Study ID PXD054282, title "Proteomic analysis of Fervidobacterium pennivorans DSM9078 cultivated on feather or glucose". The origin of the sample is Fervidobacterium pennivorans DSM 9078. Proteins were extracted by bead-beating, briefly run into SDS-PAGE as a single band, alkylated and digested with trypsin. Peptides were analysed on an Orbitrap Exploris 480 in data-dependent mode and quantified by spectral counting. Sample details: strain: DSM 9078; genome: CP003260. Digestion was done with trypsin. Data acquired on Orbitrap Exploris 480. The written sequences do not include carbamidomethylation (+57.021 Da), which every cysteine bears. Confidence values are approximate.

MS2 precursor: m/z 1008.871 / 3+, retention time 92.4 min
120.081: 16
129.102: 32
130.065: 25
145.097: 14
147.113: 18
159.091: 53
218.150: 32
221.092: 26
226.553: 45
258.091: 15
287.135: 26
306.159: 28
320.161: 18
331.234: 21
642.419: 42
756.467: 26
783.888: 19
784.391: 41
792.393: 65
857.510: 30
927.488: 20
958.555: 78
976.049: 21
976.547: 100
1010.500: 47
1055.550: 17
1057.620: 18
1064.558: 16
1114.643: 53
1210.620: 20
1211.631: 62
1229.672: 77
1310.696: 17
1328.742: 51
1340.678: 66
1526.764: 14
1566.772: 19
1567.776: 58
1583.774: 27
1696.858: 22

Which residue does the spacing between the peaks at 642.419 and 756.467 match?
A difference of 114.048 is observed; it matches asparagine (N), residue mass 114.043.

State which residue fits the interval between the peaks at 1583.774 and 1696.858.
The gap is 113.084, which matches leucine or isoleucine (L/I), residue mass 113.084.

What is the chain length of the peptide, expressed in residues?
28 residues long.

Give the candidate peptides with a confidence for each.
TANLEEIRQGVEWGIVDGVTTNPTLIAK [0.99]

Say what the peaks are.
[(129.102, "y1-H2O"), (145.097, "a2"), (147.113, "y1"), (159.091, "Imm-W"), (218.150, "y2"), (287.135, "b3"), (331.234, "y3"), (642.419, "y6"), (756.467, "y7"), (783.888, "b14-NH3^2"), (792.393, "b14^2"), (857.510, "y8"), (927.488, "b8"), (958.555, "y9"), (1055.550, "b9"), (1057.620, "y10"), (1114.643, "y11"), (1211.631, "b11"), (1229.672, "y12"), (1328.742, "y13"), (1340.678, "b12"), (1526.764, "b13"), (1583.774, "b14"), (1696.858, "b15")]

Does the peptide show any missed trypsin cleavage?
1 skipped, after R8.

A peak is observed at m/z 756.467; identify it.
Ion: y7. m/z: 756.467. Corresponds to the last 7 residues (NPTLIAK), charge 1+.